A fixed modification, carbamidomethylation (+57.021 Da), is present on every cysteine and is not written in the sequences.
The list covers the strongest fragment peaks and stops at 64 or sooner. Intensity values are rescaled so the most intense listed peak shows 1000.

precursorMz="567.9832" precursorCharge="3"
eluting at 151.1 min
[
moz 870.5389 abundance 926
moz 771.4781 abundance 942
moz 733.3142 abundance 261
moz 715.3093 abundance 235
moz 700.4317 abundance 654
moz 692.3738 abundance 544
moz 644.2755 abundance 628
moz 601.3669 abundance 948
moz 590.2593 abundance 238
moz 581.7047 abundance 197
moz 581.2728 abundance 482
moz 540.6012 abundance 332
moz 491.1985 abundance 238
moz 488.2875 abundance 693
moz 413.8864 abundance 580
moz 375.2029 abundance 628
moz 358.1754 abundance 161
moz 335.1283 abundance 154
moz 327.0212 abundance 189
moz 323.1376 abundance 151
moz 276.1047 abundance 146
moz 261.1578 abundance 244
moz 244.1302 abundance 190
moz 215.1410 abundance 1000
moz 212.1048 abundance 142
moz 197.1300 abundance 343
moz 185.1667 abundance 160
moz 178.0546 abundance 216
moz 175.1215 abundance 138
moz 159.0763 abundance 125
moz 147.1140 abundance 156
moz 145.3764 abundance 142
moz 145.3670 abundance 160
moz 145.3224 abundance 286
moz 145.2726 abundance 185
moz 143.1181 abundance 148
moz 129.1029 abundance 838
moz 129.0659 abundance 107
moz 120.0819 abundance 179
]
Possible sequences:
#1 EISGGAM[+15.9949]AVVAVLLNNK: 0.99
Monoisotopic mass: 1700.9131 Da
Error: +8.6 ppm
Share of listed intensity explained: 62%
Bond coverage: 9 of 16
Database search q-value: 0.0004
Protein match: TGF-beta-activated kinase 1 and MAP3K7-binding protein 1 (TAB1, Q15750)
Taxon: Homo sapiens
Observed mass: 1700.928 Da
Residues the ladder does not order: E1-A8
Marked peaks: y1 +K (147.1140), y2 +N (261.1578), y3 +N (375.2029), y4 +L (488.2875), y5 +L (601.3669), y6 +V (700.4317), y7 +A (771.4781), y8 +V (870.5389), b8 (733.3142), y1-18 (129.1029), y2-17 (244.1302), y3-17 (358.1754), b7-18 (644.2755), b8-18 (715.3093), a2 (215.1410), internal GA (129.0659), internal GAM[+15.9949] (276.1047)

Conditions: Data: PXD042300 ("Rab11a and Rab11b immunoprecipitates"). organism=Homo sapiens. The study maps the protein interaction networks of the small GTPases RAB11A and RAB11B separately. FLAG-tagged RAB11A or RAB11B was expressed in HEK293T cells, immunoprecipitated, separated by SDS-PAGE and analysed by LC-MS/MS to find interactors unique to each paralog. Experimental condition: strain: HEK293T; material: cell lysate immunoprecipitate; genotype: transient overexpression of 3xFLAG-RAB11A; treatment: pull-down bait: FLAG-RAB11A; extract: anti-FLAG M2 immunoprecipitate, SDS-PAGE in-gel trypsin digest. Protease for the digest: trypsin. Acquired on Q Exactive HF with HCD.